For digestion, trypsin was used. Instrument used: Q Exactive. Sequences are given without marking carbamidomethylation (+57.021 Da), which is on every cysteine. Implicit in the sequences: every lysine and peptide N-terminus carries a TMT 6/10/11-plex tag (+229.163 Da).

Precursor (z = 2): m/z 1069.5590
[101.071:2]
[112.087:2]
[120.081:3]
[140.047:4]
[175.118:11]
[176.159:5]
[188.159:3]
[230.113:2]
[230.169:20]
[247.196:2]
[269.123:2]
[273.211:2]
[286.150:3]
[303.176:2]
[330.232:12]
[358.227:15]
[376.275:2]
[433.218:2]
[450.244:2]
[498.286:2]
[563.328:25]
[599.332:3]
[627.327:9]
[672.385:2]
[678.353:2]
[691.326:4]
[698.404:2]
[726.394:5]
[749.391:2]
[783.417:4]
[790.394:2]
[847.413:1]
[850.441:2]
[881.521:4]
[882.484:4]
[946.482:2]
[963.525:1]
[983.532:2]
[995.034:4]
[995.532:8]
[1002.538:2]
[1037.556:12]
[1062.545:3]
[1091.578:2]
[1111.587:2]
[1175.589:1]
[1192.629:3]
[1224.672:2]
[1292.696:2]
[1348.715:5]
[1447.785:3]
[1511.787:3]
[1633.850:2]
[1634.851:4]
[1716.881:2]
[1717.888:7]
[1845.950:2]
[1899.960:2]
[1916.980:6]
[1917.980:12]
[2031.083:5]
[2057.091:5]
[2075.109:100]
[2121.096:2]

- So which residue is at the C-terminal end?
  Arginine (R)

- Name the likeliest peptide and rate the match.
  * QM(ox)GEVGVTQLTADLFQR (99%)

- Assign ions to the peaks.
  immonium Q at 101.071, immonium R-17 at 112.087, immonium F at 120.081, y1 at 175.118, whole tag at 230.169, y2-17 at 286.150, y2 at 303.176, a1 at 330.232, b1 at 358.227, y3-17 at 433.218, y3 at 450.244, b3-64 at 498.286, y4 at 563.328, b4-64 at 627.327, y5 at 678.353, b4 at 691.326, b5-64 at 726.394, y6 at 749.391, b6-64 at 783.417, b5 at 790.394, b6 at 847.413, y7 at 850.441, b7-64 at 882.484, b7 at 946.482, y8 at 963.525, b8-64 at 983.532, prec-64^2 at 1037.556, y9 at 1091.578, b9-64 at 1111.587, b9 at 1175.589, y10 at 1192.629, b10-64 at 1224.672, y12 at 1348.715, y13 at 1447.785, b13-64 at 1511.787, y15 at 1633.850, y16-64 at 1716.881

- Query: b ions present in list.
  b1, b4, b5, b6, b7 and b9.

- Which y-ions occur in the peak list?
  y1, y2, y3, y4, y5, y6, y7, y8, y9, y10, y12, y13 and y15.

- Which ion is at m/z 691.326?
  At m/z 691.326: b4, corresponding to the first 4 residues (QMGE), charge 1+.

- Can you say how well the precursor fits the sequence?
  The deviation from the calculated m/z of 1069.5593 is -0.3 ppm.